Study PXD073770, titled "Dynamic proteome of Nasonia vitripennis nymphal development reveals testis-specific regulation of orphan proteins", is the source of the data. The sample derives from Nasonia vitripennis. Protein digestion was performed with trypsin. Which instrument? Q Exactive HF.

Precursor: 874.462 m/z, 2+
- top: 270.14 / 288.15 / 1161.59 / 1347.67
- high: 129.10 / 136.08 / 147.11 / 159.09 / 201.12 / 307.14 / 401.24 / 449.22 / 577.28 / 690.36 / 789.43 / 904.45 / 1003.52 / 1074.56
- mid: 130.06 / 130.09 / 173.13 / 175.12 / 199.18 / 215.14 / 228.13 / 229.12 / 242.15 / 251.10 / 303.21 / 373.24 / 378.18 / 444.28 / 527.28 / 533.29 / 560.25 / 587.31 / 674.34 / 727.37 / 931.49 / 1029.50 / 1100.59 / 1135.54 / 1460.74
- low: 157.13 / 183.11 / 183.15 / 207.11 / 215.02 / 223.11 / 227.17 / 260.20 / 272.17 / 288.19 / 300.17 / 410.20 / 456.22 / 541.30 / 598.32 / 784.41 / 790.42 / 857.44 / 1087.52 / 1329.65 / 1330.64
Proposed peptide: SSLIWSAVDVLQAAC[Carbamidomethyl]K
Estimated confidence: 90%
Share of listed intensity explained: 80%
Bond coverage: 13 of 15
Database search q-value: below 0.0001
Organism: Nasonia vitripennis
Stretches of unproven order: S1-L3
Peak labels: 147.11 y1; 307.14 y2; 378.18 y3; 449.22 y4; 577.28 y5; 690.36 y6; 789.43 y7; 904.45 y8; 1003.52 y9; 1074.56 y10; 1161.59 y11; 1347.67 y12; 1460.74 y13; 288.15 b3; 401.24 b4; 587.31 b5; 674.34 b6; 129.10 y1-H2O; 130.09 y1-NH3; 560.25 y5-NH3; 1329.65 y12-H2O; 1330.64 y12-NH3; 270.14 b3-H2O; 727.37 b7-H2O; 373.24 a4; 173.13 int SL-CO; 183.11 int SL-H2O; 199.18 int LI-CO; 201.12 int SL; 227.17 int LI; 242.15 int LQ; 272.17 int IW-CO; 300.17 int IW; 159.09 immonium W